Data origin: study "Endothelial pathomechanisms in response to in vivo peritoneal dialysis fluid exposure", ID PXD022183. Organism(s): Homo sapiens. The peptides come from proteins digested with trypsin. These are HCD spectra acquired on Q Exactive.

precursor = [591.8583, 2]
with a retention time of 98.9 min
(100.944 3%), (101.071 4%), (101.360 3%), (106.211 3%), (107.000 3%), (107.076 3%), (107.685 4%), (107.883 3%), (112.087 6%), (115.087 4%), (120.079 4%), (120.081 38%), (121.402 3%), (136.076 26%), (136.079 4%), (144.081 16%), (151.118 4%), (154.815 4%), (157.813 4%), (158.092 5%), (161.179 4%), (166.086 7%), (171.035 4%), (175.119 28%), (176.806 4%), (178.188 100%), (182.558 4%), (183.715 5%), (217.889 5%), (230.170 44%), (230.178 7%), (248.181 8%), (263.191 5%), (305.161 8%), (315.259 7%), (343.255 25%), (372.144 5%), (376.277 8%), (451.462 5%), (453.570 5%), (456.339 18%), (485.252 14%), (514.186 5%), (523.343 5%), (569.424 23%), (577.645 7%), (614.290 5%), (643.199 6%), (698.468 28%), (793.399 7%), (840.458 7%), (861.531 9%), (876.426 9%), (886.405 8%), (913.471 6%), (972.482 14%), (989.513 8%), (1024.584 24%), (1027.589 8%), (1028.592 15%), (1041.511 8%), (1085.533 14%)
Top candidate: (tmt)-LLIEYFR, probability 99%
Theoretical neutral mass: 1181.7011 Da | Mass error: +0.8 ppm | Explained intensity: 43% | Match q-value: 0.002 | Precursor neutral mass: 1181.702 Da | Order taken from the database: none
Peak assignments:
(100.944 3%) <unassigned>, (101.071 4%) <unassigned>, (101.360 3%) <unassigned>, (106.211 3%) <unassigned>, (107.000 3%) <unassigned>, (107.076 3%) <unassigned>, (107.685 4%) <unassigned>, (107.883 3%) <unassigned>, (112.087 6%) <imm R-NH3>, (115.087 4%) <unassigned>, (120.079 4%) <unassigned>, (120.081 38%) <imm F>, (121.402 3%) <unassigned>, (136.076 26%) <imm Y>, (136.079 4%) <unassigned>, (144.081 16%) <unassigned>, (151.118 4%) <unassigned>, (154.815 4%) <unassigned>, (157.813 4%) <unassigned>, (158.092 5%) <y1-NH3>, (161.179 4%) <unassigned>, (166.086 7%) <unassigned>, (171.035 4%) <unassigned>, (175.119 28%) <y1>, (176.806 4%) <unassigned>, (178.188 100%) <unassigned>, (182.558 4%) <unassigned>, (183.715 5%) <unassigned>, (217.889 5%) <unassigned>, (230.170 44%) <tag ion>, (230.178 7%) <unassigned>, (248.181 8%) <unassigned>, (263.191 5%) <unassigned>, (305.161 8%) <y2-NH3>, (315.259 7%) <a1>, (343.255 25%) <b1>, (372.144 5%) <unassigned>, (376.277 8%) <unassigned>, (451.462 5%) <unassigned>, (453.570 5%) <unassigned>, (456.339 18%) <b2>, (485.252 14%) <y3>, (514.186 5%) <unassigned>, (523.343 5%) <unassigned>, (569.424 23%) <b3>, (577.645 7%) <unassigned>, (614.290 5%) <y4>, (643.199 6%) <unassigned>, (698.468 28%) <b4>, (793.399 7%) <unassigned>, (840.458 7%) <y6>, (861.531 9%) <b5>, (876.426 9%) <unassigned>, (886.405 8%) <unassigned>, (913.471 6%) <unassigned>, (972.482 14%) <unassigned>, (989.513 8%) <unassigned>, (1024.584 24%) <unassigned>, (1027.589 8%) <unassigned>, (1028.592 15%) <unassigned>, (1041.511 8%) <unassigned>, (1085.533 14%) <unassigned>